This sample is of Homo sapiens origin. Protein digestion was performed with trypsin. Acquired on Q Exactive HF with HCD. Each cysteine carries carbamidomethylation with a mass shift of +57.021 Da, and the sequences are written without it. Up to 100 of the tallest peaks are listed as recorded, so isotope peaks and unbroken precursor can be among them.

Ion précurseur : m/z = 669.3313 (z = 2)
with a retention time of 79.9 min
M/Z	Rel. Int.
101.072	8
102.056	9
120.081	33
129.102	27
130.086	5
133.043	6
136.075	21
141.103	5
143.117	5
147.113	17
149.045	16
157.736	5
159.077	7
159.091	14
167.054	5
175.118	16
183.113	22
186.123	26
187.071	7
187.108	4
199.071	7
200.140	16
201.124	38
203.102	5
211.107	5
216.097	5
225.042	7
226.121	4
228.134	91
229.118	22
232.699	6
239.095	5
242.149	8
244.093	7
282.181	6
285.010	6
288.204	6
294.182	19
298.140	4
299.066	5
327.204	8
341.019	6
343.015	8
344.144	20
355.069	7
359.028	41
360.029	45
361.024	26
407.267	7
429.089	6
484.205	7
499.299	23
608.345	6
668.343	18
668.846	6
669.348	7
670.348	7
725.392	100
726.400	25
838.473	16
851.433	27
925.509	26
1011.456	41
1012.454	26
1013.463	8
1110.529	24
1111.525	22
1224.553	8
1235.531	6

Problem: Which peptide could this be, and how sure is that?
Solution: {"INVCNENSLFK": "very strong"}

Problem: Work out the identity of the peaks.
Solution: 147.113: y(1), 294.182: y(2), 407.267: y(3), 608.345: y(5), 851.433: y(7), 1011.456: y(8), 1110.529: y(9), 1224.553: y(10), 228.134: b(2), 327.204: b(3), 129.102: y(1)-H2O, 130.086: y(1)-NH3, 211.107: b(2)-NH3, 200.140: a(2), 102.056: E immonium, 120.081: F immonium, 133.043: C(cam) immonium, 1012.454: y(8) iso1, 1013.463: y(8) iso2, 1111.525: y(9) iso1